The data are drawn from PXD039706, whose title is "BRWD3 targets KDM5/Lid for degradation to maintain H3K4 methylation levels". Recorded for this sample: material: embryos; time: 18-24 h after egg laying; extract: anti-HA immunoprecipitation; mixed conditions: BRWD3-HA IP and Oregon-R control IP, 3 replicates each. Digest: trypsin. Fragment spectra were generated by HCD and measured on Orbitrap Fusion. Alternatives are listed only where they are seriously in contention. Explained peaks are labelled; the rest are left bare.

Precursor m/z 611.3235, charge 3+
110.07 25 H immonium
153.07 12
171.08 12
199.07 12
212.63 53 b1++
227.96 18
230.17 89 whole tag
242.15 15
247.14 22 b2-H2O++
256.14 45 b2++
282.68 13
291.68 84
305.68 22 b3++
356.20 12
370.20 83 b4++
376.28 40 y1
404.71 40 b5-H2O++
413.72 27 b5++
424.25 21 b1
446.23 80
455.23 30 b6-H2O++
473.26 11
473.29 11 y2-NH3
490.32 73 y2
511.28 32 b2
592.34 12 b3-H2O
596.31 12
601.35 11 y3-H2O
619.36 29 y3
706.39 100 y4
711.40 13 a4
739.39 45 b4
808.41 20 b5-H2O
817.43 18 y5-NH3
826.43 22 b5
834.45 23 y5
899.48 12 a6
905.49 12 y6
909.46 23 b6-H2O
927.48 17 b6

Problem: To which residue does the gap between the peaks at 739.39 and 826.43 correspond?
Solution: The peaks are 87.04 apart, matching serine (S) with residue mass 87.03.

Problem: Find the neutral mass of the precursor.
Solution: The expression (m/z − 1.00728) × 3 evaluates to 1830.949 Da.

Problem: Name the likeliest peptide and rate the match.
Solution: [+229.1629]-H[+57.0215]SVESTAQSENK[+229.1629]
Estimated confidence: good, 90%

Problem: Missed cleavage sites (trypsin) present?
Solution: No missed sites.

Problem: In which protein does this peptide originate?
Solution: V-type proton ATPase catalytic subunit A isoform 2 (Vha68-2, Q27331), residues 550 to 561.

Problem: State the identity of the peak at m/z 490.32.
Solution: m/z 490.32 is identified as y2, representing the last 2 residues (NK), charge 1+.

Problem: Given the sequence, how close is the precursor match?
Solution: Theoretical m/z = 611.3232, thus error = +0.5 ppm.